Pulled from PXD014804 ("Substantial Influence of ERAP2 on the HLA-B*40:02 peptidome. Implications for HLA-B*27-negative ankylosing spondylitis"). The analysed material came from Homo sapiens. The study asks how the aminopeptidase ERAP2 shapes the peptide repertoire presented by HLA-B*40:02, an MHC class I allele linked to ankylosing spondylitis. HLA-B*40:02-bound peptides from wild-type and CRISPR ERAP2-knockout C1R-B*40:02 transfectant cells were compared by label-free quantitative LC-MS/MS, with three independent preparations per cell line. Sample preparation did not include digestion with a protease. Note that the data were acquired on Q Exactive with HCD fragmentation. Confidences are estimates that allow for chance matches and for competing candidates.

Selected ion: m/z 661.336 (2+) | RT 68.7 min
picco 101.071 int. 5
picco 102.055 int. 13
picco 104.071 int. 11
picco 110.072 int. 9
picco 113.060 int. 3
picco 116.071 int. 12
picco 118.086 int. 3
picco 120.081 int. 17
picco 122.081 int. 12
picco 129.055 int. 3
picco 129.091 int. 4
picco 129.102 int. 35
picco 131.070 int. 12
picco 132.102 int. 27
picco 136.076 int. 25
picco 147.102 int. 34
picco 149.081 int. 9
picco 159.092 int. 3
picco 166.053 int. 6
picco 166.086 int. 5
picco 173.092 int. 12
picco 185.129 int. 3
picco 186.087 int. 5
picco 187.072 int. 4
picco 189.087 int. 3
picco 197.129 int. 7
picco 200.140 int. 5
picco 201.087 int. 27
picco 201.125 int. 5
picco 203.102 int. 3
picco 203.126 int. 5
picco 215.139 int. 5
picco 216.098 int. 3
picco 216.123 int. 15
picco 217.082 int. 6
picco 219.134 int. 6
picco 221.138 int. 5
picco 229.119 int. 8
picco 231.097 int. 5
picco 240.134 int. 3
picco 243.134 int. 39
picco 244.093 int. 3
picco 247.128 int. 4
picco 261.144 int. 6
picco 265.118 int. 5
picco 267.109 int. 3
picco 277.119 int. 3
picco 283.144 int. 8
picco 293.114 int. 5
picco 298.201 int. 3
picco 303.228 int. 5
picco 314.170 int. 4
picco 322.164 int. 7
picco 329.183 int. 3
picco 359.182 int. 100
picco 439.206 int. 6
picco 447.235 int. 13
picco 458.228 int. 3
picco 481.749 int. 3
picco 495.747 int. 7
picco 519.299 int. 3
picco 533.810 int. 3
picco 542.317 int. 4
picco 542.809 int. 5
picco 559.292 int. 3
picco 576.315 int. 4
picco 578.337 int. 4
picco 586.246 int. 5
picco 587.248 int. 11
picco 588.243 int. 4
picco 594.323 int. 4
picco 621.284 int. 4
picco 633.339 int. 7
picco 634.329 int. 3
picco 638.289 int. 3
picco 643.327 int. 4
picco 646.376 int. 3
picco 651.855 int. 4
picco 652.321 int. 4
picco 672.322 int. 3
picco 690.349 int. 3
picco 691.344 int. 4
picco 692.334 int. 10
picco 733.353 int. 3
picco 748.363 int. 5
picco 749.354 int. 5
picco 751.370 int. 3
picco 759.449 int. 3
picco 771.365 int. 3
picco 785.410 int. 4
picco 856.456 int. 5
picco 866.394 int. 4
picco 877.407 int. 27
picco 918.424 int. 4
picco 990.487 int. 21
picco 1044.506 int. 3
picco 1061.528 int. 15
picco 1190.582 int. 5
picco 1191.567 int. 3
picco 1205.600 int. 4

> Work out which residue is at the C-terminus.
The residue is leucine or isoleucine (L/I).

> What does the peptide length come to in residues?
Length: 12 residues.

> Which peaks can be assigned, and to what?
132.102 y1 +L; 261.144 y2 +E; 329.183 b3 +KEA; 458.228 b4 +E; 621.284 b5 +Y; 692.334 b6 +A; 749.354 b7 +G; 877.407 b8 +Q; 439.206 b8^2+; 990.487 b9 +L; 495.747 b9^2+; 1061.528 b10 +A; 1190.582 b11 +E; 243.134 y2-H2O; 314.170 y3-H2O; 240.134 b2-H2O; 1044.506 b10-NH3; 652.321 p-H2O^2+; 101.071 Q immonium; 102.055 E immonium; 136.076 Y immonium

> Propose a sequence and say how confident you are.
* KEAEYAGQLAEL: 99%

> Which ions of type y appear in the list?
y1 and y2.

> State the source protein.
Ski-like protein (SKIL, P12757), residues 625 to 636.